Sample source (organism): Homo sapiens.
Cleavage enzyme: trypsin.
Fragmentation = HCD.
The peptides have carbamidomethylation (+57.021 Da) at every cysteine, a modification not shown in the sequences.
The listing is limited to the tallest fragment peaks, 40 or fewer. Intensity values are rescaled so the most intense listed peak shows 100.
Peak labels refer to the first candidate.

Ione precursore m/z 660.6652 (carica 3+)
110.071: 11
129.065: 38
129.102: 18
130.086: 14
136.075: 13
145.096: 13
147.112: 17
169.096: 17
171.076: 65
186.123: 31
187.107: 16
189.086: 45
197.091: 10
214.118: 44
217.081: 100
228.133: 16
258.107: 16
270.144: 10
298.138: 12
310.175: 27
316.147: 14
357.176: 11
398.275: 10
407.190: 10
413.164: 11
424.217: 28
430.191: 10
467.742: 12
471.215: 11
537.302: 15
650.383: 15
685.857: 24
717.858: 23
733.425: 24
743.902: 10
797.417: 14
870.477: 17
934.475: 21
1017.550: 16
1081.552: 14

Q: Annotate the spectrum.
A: 147.112 [y1], 310.175 [y2], 424.217 [y3], 537.302 [y4], 650.383 [y5], 797.417 [y6], 934.475 [y7], 467.742 [y7++], 1081.552 [y8], 217.081 [b2], 316.147 [b3], 430.191 [b4], 129.102 [y1-H2O], 130.086 [y1-NH3], 407.190 [y3-NH3], 733.425 [y6-CH4SO], 870.477 [y7-CH4SO], 1017.550 [y8-CH4SO], 717.858 [y11-NH3++], 298.138 [b3-H2O], 413.164 [b4-NH3], 189.086 [a2], 186.123 [int. VN-CO], 214.118 [int. VN], 228.133 [int. VQ], 258.107 [int. QE], 357.176 [int. VQE], 471.215 [int. NVQE], 110.071 [imm H], 136.075 [imm Y]

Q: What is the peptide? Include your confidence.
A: TDVNVQELFHM[+15.9949]LLNYK (very strong, 99%)

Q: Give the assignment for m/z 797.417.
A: At m/z 797.417 the ion is y6, which denotes the last 6 residues (MLLNYK), charge 1+.

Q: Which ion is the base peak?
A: The ion b2 accounts for m/z 217.081: the first 2 residues (TD), charge 1+.

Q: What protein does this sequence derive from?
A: GTP-binding protein Di-Ras3 (DIRAS3, O95661), residues 184 to 199.

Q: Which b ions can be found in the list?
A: b2, b3 and b4.